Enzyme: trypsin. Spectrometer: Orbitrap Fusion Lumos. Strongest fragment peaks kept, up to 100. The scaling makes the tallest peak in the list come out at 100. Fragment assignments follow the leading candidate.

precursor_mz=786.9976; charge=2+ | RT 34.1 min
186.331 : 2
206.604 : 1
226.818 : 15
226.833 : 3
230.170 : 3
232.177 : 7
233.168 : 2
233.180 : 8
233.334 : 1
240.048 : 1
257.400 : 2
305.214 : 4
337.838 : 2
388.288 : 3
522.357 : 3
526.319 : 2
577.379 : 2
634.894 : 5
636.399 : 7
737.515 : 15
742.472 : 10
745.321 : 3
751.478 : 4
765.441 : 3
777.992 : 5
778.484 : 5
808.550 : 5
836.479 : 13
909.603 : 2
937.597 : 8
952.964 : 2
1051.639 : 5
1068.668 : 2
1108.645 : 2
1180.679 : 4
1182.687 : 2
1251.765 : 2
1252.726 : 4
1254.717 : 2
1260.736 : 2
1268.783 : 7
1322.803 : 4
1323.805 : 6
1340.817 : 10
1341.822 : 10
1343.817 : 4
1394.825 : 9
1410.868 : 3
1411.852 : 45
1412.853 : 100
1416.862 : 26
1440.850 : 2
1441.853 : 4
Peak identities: 522.357 y2 +AK[TMTpro], 765.441 y5 +GEG, 836.479 y6 +A, 737.515 b1 +[TMTpro]-K[TMTpro], 808.550 b2 +A, 1051.639 b5 +GEG, 526.319 b5++, 777.992 parent-H2O++, 778.484 parent-NH3++, 305.214 tag ion
Match: [TMTpro]-K[TMTpro]AGEGAK[TMTpro]
Chance of being right: 45%
Next best: [TMTpro]-K[TMTpro]AEGGAK[TMTpro], 20%
Measured neutral mass: 1571.981 Da